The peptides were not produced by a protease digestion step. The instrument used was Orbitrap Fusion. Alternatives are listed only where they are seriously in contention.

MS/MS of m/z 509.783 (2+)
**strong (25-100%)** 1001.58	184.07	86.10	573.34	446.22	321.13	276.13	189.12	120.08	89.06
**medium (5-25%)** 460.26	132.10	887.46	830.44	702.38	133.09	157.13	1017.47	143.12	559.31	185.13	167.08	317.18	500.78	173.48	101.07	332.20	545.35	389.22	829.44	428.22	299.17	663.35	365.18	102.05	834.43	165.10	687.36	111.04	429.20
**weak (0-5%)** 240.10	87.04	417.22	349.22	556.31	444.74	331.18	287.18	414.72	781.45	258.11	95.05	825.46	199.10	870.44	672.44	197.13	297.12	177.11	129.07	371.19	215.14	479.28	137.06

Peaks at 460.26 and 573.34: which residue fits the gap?
The peaks are 113.08 apart, matching leucine or isoleucine (L/I) with residue mass 113.08.

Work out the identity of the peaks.
132.10 y1
189.12 y2
317.18 y3
446.22 y4
559.31 y5
687.36 y6
834.43 y7
185.13 b2
332.20 b3
460.26 b4
573.34 b5
702.38 b6
830.44 b7
887.46 b8
299.17 y3-18
428.22 y4-18
429.20 y4-17
556.31 b5-17
870.44 b8-17
157.13 a2
545.35 a5
500.78 precursor-18^2
240.10 EQ-18 internal
258.11 EQ internal
276.13 FQ internal
371.19 QIE internal
389.22 LFQ internal
86.10 Imm-L/I
101.07 Imm-Q
102.05 Imm-E
120.08 Imm-F

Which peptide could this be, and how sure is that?
ALFQIEQGI - confident

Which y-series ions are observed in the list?
y1, y2, y3, y4, y5, y6 and y7.